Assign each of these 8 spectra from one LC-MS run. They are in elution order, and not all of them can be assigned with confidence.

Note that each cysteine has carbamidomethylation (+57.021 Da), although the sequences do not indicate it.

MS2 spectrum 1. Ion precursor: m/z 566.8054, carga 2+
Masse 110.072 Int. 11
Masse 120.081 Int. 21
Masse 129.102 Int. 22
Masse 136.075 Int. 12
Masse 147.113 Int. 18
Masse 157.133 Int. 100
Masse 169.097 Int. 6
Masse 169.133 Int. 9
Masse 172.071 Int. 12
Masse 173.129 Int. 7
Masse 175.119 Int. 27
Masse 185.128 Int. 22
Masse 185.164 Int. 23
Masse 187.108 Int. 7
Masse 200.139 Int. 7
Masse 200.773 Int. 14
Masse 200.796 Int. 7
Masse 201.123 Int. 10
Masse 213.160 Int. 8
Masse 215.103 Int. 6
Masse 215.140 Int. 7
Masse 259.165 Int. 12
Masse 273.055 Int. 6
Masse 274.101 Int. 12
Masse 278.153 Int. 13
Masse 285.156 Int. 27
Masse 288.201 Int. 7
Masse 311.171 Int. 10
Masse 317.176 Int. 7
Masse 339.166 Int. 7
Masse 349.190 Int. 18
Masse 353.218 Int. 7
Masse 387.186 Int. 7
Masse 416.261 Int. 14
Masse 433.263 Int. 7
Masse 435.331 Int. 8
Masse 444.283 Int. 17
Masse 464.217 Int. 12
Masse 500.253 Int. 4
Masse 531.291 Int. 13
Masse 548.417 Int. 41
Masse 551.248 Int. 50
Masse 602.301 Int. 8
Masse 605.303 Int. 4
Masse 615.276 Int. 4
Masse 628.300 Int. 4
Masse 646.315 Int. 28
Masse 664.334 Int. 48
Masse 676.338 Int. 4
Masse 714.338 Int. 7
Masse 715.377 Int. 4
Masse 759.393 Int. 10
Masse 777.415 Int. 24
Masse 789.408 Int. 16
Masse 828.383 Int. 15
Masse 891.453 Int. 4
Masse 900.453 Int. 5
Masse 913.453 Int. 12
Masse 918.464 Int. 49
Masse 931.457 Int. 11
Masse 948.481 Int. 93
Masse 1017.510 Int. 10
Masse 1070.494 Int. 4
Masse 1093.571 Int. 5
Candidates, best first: {"AIGNLISDAMK": "very strong, 99%"}
Calculated mass: 1131.5958 Da
Protein: Heat shock protein 60A (409384, A0A7M7R753)
Taxon: Apis mellifera
Assignments: 157.133: a2 | 948.481: y9 | 551.248: y5 | 664.334: y6 | 285.156: internal IGN | 777.415: y7 | 185.128: b2 | 129.102: y1-H2O | 349.190: y3 | 147.113: y1 | 278.153: y2 | 531.291: y10++ | 172.071: internal GN | 274.101: internal SDA | 464.217: y4 | 931.457: y9-NH3 | 201.123: internal IS | 387.186: internal ISDA | 339.166: b4-NH3 | 173.129: internal IS-CO | 891.453: y8

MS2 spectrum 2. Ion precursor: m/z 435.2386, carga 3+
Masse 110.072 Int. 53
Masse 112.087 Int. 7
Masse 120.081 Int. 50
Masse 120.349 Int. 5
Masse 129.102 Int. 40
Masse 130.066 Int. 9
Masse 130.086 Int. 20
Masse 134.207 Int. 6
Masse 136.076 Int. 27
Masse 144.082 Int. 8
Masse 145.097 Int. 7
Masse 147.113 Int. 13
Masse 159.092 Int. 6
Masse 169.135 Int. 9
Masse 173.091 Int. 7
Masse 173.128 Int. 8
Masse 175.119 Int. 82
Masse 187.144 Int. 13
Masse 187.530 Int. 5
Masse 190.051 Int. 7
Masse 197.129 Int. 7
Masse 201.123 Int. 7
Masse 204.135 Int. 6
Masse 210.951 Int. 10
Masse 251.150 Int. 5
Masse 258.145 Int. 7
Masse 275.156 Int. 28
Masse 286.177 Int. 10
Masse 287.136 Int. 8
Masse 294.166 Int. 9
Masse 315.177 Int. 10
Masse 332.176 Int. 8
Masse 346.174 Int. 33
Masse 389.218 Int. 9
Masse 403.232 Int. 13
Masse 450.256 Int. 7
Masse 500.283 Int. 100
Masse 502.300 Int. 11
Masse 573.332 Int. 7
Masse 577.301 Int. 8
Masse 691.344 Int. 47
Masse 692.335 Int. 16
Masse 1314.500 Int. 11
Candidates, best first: {"HRPWNLPVER": "very strong, 99%"}
Calculated mass: 1302.6945 Da
Protein: Neuroligin-4, Y-linked isoform X1 (LOC413260, A0A7M7R858)
Taxon: Apis mellifera
Assignments: 500.283: y4 | 175.119: y1 | 110.072: Imm-H | 691.344: b5 | 346.174: b5++ | 403.232: y3 | 169.135: internal PV-CO | 294.166: b2 | 577.301: b4 | 287.136: y2-NH3 | 197.129: internal PV | 112.087: Imm-R-NH3 | 159.092: Imm-W

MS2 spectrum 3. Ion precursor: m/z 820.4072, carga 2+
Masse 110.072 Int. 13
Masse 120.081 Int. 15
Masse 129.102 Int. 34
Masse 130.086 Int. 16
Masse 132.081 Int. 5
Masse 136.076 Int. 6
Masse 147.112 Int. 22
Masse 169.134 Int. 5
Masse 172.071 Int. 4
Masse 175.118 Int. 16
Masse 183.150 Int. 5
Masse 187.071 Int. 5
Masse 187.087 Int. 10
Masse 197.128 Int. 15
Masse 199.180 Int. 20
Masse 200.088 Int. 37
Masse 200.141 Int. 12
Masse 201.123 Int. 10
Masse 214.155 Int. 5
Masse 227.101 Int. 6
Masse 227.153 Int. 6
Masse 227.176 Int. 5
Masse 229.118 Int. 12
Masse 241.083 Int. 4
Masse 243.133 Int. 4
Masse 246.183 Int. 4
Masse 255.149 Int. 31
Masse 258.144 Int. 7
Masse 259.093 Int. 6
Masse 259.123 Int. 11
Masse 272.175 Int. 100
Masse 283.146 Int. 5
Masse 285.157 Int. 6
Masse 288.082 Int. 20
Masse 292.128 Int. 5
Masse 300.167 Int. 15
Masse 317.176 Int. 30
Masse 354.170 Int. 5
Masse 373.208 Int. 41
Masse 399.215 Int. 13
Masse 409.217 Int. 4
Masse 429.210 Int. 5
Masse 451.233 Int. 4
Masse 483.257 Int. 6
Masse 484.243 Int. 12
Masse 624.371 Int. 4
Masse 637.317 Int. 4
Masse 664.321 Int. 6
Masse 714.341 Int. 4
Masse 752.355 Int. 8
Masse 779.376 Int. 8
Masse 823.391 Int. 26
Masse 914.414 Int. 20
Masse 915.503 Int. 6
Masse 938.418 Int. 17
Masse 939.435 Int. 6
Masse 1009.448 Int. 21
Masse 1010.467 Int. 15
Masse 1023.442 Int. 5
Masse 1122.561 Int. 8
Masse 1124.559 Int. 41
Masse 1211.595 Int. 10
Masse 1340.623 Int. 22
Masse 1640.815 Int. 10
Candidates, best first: {"WIESPLSYYQPEK": "very strong, 99%"}
Calculated mass: 1638.7930 Da
Protein: Fatty acid synthase (412815, A0A7M7H069)
Taxon: Apis mellifera
Assignments: 272.175: a2 | 1124.559: y9 | 373.208: y3 | 129.102: y1-H2O | 1340.623: y11 | 147.112: y1 | 914.414: y7 | 130.086: y1-NH3 | 1010.467: y8-NH3 | 300.167: b2 | 484.243: y4-NH3 | 259.123: y2-NH3 | 1211.595: y10 | 752.355: internal PLSYYQ | 258.144: y2-H2O | 136.076: Imm-Y | 483.257: y4-H2O | 664.321: y5 | 429.210: b3

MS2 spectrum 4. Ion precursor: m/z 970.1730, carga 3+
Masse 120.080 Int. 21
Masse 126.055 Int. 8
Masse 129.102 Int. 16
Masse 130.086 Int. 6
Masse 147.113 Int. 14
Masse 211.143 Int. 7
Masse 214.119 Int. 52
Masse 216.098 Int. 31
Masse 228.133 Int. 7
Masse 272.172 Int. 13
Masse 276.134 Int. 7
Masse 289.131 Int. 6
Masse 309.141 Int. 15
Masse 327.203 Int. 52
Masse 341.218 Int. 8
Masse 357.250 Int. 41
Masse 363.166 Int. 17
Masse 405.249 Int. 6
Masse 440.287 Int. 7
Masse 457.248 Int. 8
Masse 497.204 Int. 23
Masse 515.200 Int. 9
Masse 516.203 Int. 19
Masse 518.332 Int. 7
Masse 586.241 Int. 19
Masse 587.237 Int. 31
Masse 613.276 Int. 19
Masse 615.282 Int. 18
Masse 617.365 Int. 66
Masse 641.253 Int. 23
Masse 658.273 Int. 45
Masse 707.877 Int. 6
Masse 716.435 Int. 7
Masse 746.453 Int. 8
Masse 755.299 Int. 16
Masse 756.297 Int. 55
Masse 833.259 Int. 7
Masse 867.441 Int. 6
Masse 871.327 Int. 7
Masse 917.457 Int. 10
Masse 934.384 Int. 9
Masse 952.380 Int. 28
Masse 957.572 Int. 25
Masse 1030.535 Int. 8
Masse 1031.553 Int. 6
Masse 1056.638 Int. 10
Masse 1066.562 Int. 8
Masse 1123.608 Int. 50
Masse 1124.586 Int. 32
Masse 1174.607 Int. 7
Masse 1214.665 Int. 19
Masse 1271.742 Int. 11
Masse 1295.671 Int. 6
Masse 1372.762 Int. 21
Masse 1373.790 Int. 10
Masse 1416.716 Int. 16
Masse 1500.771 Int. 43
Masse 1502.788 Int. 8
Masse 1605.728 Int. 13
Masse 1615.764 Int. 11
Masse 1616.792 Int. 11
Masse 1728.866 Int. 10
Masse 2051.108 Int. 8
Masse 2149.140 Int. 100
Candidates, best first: {"TNFQATPPPILIDNGDAILENEKIER": "strong, 90%"}
Calculated mass: 2907.4978 Da
Protein: Chloride intracellular channel exc-4 (408481, A0A7M7R4K8)
Taxon: Apis mellifera
Assignments: 2149.140: y19 | 1123.608: y20++ | 1500.771: y13 | 216.098: b2 | 120.080: Imm-F | 1214.665: y10 | 363.166: b3 | 1615.764: y14 | 1728.866: y15 | 917.457: y7 | 1066.562: y19-NH3++ | 1030.535: y8 | 518.332: internal PPPIL | 405.249: internal PPPI
Likely also present: VNLIQTSQVIQVPYPLK [z=2] - 147.113: y1 | 214.119: b2 | 327.203: b3 | 357.250: y3 | 440.287: b4 | 617.365: y5 | 716.435: y6 | 957.572: y8 | 1056.638: y9

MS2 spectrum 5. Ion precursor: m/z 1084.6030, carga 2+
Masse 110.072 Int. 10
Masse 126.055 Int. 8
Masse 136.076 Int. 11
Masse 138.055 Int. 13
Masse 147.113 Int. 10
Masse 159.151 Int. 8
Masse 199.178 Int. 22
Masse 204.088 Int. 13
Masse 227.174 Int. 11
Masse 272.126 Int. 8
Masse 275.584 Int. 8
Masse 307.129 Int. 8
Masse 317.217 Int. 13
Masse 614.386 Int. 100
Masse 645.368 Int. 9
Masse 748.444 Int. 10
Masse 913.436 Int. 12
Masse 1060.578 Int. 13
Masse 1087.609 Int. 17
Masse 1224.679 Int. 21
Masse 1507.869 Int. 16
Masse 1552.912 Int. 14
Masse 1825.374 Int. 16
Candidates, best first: {"LITTSTDVIHSWTVPSLGIK": "strong, 90%"}
Calculated mass: 2167.1889 Da
Assignments: 614.386: y6 | 199.178: a2 | 1224.679: y11 | 1087.609: y10 | 317.217: y3 | 227.174: b2 | 147.113: y1 | 110.072: Imm-H

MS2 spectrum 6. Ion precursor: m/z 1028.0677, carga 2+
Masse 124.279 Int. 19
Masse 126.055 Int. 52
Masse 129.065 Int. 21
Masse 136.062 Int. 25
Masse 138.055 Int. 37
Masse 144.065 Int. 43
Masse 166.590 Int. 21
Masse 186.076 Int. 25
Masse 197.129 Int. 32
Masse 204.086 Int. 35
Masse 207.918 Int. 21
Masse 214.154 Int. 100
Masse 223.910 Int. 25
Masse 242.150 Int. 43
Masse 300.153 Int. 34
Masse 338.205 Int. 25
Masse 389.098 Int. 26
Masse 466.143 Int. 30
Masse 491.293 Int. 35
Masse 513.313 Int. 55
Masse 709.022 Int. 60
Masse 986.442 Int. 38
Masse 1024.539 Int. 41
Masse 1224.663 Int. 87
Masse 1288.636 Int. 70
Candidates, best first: {"QIIEGLLSLTQQM[Oxidation]APLRQ": "weak, 60%"}
Assignments: 214.154: a2 | 1224.663: y11-CH4SO | 513.313: y4 | 242.150: b2 | 300.153: internal IEG | 338.205: b3-NH3 | 129.065: y1-H2O

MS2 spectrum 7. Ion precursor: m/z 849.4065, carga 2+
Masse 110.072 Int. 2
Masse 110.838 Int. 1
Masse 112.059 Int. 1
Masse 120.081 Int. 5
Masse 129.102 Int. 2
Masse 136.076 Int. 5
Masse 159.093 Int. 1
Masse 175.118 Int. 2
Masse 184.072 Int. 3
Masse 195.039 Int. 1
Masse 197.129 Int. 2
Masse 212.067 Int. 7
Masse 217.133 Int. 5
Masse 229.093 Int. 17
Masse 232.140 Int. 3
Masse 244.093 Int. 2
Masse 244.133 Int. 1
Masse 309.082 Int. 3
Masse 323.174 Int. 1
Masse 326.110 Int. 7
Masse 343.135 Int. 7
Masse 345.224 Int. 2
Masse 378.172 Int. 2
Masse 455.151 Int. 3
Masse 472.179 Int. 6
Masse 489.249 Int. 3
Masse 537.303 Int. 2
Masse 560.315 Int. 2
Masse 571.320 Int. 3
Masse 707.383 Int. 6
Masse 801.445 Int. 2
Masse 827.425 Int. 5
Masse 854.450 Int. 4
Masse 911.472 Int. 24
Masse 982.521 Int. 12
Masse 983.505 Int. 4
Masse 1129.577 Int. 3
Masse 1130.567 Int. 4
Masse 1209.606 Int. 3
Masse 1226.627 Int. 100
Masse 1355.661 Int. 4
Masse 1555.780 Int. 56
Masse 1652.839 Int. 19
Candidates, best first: {"NNNEPFAGFFSQIGR": "very strong, 99%"}
Calculated mass: 1696.7958 Da
Protein: Protein NipSnap (409442, A0A7M7H2P4)
Taxon: Apis mellifera
Assignments: 1226.627: y11 | 911.472: y8 | 229.093: b2 | 343.135: b3 | 212.067: b2-NH3 | 326.110: b3-NH3 | 707.383: y6 | 472.179: b4 | 120.081: Imm-F | 1355.661: y12 | 854.450: y7 | 232.140: y2 | 1129.577: y10 | 1209.606: y11-NH3 | 455.151: b4-NH3 | 175.118: y1 | 560.315: y5 | 244.093: internal NE | 345.224: y3

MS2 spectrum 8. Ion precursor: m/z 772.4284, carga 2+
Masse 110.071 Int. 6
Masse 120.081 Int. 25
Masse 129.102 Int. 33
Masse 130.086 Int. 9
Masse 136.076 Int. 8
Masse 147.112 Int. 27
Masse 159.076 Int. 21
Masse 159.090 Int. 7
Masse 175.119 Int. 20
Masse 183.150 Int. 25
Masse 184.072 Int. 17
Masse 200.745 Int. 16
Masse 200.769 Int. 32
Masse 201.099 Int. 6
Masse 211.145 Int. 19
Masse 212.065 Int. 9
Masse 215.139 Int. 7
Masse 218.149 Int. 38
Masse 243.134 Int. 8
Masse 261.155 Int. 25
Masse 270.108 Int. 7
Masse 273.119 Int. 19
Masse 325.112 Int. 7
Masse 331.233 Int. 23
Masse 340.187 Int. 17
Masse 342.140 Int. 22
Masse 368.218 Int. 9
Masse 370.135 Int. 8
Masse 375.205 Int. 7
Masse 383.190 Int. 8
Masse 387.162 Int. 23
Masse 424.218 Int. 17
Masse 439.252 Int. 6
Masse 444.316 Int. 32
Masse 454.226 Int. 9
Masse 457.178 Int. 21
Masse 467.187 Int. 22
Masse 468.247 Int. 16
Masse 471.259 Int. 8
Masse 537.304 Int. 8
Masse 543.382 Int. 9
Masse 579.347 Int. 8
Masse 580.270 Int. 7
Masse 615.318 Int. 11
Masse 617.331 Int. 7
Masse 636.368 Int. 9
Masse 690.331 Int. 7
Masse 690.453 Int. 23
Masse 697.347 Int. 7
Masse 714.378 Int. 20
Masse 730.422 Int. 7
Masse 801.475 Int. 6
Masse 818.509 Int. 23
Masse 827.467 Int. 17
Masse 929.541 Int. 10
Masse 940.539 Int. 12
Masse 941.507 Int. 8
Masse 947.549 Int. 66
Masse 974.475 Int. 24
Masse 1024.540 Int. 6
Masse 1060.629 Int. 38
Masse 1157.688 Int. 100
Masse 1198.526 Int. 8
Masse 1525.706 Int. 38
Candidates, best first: {"SANNPLEQFVLLAK": "very strong, 99%"}
Calculated mass: 1542.8406 Da
Assignments: 1157.688: y10 | 947.549: y8 | 218.149: y2 | 1060.629: y9 | 129.102: y1-H2O | 444.316: y4 | 147.112: y1 | 120.081: Imm-F | 183.150: internal PL-CO | 331.233: y3 | 387.162: b4 | 690.453: y6 | 818.509: y7 | 467.187: b5-NH3 | 159.076: b2 | 714.378: internal PLEQFV | 211.145: internal PL | 273.119: b3 | 340.187: internal PLE | 468.247: internal PLEQ | 929.541: y8-H2O | 454.226: internal NPLE | 636.368: y11++ | 543.382: y5 | 130.086: y1-NH3 | 579.347: y10++ | 243.134: internal LE | 370.135: b4-NH3 | 215.139: internal LE-CO | 580.270: b6-NH3 | 801.475: y7-NH3

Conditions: organism=Apis mellifera. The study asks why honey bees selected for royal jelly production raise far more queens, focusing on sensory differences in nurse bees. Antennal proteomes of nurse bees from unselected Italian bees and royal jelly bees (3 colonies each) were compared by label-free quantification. Proteolytic enzyme: trypsin. Measurements were performed with Q Exactive as the instrument.